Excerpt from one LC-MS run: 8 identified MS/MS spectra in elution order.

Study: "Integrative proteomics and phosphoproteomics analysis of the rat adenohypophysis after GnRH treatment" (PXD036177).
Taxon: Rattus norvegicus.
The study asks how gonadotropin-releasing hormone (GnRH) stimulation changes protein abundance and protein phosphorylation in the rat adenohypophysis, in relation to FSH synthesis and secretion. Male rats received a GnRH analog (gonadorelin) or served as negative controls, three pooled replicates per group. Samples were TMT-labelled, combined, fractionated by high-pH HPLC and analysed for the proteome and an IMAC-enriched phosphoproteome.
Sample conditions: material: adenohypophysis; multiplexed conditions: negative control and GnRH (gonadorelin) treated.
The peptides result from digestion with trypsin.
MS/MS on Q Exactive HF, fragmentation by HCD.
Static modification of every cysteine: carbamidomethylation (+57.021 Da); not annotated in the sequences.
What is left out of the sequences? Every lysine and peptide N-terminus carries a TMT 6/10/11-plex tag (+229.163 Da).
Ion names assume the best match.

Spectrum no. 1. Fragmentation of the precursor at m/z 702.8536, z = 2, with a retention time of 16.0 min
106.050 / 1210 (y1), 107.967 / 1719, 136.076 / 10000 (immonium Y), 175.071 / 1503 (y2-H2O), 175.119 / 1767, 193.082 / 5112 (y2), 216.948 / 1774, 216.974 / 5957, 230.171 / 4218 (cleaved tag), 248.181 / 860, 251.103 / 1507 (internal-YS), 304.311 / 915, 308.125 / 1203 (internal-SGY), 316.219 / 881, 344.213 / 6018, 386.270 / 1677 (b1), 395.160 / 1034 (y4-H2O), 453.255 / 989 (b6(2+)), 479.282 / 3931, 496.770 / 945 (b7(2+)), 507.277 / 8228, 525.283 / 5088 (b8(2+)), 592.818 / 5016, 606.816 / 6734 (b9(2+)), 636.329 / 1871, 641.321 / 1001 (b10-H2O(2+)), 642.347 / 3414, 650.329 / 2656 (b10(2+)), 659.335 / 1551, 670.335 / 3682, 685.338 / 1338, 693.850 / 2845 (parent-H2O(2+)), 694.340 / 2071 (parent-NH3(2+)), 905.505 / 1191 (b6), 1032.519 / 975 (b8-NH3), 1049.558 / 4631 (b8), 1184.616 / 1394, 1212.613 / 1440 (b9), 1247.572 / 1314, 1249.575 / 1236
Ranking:
  RPSTYASGYSS (99%)
Elemental formula: C58[13C]4H94N15[15N]O21
Calculated mass: 1403.6884 Da
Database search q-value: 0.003

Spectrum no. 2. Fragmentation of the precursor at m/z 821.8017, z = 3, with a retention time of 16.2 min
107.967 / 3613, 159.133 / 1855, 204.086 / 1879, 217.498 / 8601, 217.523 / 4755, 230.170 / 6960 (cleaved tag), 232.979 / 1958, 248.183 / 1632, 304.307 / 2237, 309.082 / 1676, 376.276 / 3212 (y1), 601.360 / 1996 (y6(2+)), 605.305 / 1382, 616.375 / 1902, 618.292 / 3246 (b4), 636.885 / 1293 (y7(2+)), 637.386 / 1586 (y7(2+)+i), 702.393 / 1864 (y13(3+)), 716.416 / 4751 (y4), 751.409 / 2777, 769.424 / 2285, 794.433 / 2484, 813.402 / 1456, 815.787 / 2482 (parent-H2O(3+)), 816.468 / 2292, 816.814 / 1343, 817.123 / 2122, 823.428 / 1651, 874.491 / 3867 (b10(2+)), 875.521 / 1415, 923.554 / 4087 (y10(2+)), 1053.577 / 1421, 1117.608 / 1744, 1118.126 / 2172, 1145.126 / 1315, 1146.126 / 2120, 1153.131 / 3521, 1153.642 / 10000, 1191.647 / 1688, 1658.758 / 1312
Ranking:
  ESGDKSEAQKPNEK (90%)
Elemental formula: C94[13C]16H183N23[15N]4O35
Calculated mass: 2462.3788 Da
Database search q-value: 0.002

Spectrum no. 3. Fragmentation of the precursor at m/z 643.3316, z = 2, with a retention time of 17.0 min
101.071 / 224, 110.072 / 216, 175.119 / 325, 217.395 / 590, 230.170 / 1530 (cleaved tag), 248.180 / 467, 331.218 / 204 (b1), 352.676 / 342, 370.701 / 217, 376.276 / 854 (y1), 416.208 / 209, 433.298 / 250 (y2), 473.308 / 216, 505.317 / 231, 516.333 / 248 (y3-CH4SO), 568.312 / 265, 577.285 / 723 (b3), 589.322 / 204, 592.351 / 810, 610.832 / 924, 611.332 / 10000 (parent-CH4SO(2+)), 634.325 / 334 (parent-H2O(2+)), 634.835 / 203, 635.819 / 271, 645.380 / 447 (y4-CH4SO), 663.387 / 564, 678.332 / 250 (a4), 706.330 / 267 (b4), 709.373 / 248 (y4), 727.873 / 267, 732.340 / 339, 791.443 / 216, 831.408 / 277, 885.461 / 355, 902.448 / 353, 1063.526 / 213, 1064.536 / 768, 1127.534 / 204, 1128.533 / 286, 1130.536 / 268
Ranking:
  TMDEM[+15.9949]GK (90%)
Elemental formula: C47[13C]8H94N10[15N]2O18S2
Calculated mass: 1284.6460 Da
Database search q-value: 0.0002

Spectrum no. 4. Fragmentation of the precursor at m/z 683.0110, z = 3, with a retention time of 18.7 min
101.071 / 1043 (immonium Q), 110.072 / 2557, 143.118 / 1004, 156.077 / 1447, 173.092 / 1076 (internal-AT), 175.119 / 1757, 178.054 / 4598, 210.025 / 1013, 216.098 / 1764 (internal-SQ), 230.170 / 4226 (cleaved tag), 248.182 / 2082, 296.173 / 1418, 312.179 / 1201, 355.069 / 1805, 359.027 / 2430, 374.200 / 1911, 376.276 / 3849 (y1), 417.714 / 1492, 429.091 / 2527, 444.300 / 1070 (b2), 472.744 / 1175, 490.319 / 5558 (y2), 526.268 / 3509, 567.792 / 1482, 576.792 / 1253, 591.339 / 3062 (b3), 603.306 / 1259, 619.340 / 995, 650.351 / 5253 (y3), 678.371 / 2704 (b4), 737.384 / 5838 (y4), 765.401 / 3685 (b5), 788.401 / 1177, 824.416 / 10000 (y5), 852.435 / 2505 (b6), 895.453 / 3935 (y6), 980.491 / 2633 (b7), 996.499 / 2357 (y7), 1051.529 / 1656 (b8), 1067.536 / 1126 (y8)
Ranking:
  TLM[+15.9949]SSSQATASSCNK (99%)
Elemental formula: C76[13C]8H145N21[15N]2O31S2
Calculated mass: 2046.0127 Da
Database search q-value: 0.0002

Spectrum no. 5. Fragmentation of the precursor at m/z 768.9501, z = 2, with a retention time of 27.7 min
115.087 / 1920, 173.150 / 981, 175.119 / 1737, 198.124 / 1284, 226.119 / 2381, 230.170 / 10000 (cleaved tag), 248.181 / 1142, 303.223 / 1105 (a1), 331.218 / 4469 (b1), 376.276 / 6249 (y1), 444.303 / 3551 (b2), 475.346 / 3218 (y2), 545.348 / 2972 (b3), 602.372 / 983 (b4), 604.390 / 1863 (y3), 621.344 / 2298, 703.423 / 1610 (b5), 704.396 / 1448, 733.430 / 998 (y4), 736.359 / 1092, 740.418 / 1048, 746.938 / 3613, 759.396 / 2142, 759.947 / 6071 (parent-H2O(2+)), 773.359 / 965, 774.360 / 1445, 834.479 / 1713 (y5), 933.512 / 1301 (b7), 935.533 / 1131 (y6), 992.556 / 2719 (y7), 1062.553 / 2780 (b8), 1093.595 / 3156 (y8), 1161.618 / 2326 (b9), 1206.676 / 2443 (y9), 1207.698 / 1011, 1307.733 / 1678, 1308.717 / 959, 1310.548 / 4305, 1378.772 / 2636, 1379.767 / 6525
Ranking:
  TLTGTTEEVK (99%)
Elemental formula: C61[13C]8H119N13[15N]2O23
Calculated mass: 1535.8812 Da
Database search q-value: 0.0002

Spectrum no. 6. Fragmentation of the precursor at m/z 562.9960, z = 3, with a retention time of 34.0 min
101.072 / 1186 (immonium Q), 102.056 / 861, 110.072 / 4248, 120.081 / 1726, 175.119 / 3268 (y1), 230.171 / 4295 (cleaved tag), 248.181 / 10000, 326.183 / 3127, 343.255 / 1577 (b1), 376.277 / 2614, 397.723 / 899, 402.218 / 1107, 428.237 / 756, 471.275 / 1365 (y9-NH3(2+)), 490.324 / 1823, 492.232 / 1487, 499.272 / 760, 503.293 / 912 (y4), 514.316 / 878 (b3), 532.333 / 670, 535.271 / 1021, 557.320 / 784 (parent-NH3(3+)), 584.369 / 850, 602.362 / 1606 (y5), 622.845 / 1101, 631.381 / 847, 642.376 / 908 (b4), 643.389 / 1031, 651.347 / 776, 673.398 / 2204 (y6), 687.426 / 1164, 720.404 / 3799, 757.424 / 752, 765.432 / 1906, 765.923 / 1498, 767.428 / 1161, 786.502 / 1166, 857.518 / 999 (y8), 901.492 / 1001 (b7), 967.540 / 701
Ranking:
  LGNQSTALAVQTVR (99%)
Elemental formula: C69[13C]4H128N21[15N]O23
Calculated mass: 1685.9627 Da
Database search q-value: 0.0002

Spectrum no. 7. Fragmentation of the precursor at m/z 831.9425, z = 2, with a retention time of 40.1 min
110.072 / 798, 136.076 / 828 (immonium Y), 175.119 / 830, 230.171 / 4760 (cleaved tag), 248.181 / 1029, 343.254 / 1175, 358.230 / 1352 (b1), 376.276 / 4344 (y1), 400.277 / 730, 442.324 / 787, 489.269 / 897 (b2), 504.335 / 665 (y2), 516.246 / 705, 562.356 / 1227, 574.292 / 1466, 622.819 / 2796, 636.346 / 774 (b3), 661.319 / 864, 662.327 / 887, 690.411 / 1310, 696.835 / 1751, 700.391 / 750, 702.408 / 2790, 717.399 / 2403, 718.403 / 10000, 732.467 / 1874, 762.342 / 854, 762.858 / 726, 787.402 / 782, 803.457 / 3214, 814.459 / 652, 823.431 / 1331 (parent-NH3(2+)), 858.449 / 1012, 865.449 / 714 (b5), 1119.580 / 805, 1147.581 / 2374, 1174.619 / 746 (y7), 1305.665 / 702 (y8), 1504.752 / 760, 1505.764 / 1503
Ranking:
  QMFTQMYQK (99%)
Elemental formula: C69[13C]8H121N15[15N]2O19S2
Calculated mass: 1661.8675 Da
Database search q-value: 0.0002

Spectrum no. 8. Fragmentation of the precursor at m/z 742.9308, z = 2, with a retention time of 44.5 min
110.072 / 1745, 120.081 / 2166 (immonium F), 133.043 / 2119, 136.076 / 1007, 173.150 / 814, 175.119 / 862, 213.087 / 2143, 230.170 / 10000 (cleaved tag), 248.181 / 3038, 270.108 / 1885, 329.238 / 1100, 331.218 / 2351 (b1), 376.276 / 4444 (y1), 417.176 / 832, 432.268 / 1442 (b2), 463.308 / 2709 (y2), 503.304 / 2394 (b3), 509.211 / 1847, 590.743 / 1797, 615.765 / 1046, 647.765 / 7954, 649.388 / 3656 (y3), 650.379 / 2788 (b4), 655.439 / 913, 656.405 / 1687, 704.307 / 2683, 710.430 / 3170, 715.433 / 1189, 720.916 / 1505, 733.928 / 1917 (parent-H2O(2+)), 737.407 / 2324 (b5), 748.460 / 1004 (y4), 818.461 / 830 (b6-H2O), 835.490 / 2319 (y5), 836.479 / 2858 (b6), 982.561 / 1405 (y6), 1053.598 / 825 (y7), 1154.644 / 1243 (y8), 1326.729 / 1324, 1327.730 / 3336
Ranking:
  TTAFSVWSK (99%)
Elemental formula: C64[13C]8H111N13[15N]2O18
Calculated mass: 1483.8441 Da
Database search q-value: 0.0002